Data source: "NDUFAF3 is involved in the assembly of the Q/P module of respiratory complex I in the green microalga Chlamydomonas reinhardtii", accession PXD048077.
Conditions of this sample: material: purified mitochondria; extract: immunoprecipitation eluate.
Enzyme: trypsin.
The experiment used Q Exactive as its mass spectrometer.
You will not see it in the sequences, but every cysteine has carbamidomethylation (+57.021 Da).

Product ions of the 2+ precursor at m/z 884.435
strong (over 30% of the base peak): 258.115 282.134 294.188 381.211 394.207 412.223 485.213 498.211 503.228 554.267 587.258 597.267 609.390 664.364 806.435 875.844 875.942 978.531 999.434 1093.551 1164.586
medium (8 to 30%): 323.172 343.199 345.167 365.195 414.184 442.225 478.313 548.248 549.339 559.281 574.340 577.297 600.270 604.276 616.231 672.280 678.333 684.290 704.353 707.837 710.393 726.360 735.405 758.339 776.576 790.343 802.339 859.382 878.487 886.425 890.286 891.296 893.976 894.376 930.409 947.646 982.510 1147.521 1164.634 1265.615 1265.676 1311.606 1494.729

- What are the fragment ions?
  343.20 (int LASA); 414.18 (b4-H2O); 485.21 (b5-H2O); 503.23 (b5); 549.34 (y5); 604.28 (b6); 664.36 (y6); 735.41 (y7); 790.34 (b8); 806.44 (y8); 978.53 (y10); 1093.55 (y11); 1164.59 (y12); 1265.62 (y13); 1494.73 (y16)

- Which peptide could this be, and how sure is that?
  CLASATADTAAADAAIFK
ID confidence: high, 99%
Alternatives: none close